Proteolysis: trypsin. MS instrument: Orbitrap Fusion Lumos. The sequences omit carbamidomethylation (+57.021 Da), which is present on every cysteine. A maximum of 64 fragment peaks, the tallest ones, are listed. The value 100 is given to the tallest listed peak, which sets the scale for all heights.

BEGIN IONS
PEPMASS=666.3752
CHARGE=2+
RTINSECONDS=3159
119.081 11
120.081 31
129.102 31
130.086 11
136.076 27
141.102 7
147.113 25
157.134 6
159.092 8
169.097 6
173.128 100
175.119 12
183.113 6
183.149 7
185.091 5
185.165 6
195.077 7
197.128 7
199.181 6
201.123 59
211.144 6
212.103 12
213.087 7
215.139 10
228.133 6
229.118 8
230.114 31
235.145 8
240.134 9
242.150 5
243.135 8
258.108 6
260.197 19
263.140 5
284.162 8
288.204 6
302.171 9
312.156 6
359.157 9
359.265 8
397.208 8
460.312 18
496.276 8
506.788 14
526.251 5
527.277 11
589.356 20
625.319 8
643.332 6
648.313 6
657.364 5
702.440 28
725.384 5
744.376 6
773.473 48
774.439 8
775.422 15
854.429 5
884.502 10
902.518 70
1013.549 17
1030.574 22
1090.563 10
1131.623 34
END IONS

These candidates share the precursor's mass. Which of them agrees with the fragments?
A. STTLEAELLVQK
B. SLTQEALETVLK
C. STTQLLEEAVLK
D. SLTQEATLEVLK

Best fit: B
Count the b and y ions that match: 1 for A, 12 for B, 3 for C and 10 for D.

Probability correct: 99%
Fragment assignments: 147.113 y1 | 260.197 y2 | 359.265 y3 | 460.312 y4 | 589.356 y5 | 702.440 y6 | 773.473 y7 | 902.518 y8 | 1030.574 y9 | 1131.623 y10 | 201.123 b2 | 302.171 b3 | 129.102 y1-H2O | 130.086 y1-NH3 | 884.502 y8-H2O | 1013.549 y9-NH3 | 506.788 y9-H2O++ | 183.113 b2-H2O | 284.162 b3-H2O | 725.384 b7-H2O | 854.429 b8-H2O | 173.128 a2 | 657.364 precursor-H2O++ | 197.128 internal LT-H2O | 212.103 internal TQ-H2O | 215.139 internal LT | 230.114 internal TQ | 243.135 internal LE | 258.108 internal QE | 359.157 internal TQE